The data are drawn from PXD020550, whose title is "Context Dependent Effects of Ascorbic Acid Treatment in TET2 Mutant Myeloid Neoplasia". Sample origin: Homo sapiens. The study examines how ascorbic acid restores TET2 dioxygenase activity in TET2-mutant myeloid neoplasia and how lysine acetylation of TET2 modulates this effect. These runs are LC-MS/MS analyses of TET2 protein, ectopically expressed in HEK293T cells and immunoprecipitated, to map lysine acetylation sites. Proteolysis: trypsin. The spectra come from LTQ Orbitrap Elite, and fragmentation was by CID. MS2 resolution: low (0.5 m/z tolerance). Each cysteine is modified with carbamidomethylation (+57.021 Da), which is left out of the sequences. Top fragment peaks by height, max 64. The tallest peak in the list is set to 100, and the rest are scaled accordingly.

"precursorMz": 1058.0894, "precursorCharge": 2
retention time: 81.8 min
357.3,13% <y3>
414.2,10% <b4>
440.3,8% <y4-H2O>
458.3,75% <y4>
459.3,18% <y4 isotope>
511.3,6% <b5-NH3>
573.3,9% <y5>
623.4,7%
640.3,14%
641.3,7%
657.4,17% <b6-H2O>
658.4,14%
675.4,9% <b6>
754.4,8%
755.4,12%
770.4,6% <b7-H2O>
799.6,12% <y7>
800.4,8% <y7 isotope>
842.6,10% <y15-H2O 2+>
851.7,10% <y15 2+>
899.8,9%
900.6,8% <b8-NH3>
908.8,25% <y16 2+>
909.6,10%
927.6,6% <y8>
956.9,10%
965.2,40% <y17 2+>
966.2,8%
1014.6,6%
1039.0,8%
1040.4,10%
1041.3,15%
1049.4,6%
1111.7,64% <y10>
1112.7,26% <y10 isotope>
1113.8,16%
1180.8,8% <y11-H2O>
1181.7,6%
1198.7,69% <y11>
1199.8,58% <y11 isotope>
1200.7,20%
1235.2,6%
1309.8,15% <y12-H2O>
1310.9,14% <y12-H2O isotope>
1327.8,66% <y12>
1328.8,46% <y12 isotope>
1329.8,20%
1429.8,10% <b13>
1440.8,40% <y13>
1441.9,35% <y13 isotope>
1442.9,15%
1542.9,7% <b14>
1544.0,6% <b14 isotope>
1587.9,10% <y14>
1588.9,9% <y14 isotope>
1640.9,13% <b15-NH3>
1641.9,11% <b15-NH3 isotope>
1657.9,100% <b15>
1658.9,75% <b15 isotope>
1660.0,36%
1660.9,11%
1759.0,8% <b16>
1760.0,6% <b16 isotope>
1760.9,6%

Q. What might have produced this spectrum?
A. SVLNNFIESPSKLLDTPIK [99%]

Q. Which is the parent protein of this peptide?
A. Methylcytosine dioxygenase TET2 (TET2, Q6N021), residues 1099 to 1117.

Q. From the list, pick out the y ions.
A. y3, y4, y5, y7, y8, y10, y11, y12, y13, y14, y15, y16 and y17.

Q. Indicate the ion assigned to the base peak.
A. The ion b15 gives the peak at m/z 1657.9; it corresponds to the first 15 residues (SVLNNFIESPSKLLD), charge 1+.